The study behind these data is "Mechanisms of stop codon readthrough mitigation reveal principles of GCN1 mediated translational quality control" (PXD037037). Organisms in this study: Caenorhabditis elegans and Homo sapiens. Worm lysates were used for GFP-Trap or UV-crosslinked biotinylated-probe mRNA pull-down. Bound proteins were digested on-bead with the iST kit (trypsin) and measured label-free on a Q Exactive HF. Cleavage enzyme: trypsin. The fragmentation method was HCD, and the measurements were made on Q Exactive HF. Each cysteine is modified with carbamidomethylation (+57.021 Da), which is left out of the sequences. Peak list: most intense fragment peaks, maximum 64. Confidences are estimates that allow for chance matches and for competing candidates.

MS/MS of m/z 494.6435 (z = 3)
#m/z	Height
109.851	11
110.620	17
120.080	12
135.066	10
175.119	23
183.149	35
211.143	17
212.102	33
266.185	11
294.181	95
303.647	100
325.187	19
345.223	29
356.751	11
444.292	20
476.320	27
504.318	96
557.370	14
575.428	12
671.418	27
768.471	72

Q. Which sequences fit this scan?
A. {"PLPPVPIPNLVGIR": 0.99}

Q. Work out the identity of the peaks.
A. 175.119 [y1], 183.149 [a2], 211.143 [b2], 212.102 [int. PN], 294.181 [int. PPV], 325.187 [int. IPN], 345.223 [y3], 444.292 [y4], 476.320 [a5], 504.318 [b5], 557.370 [y5], 671.418 [y6], 768.471 [y7]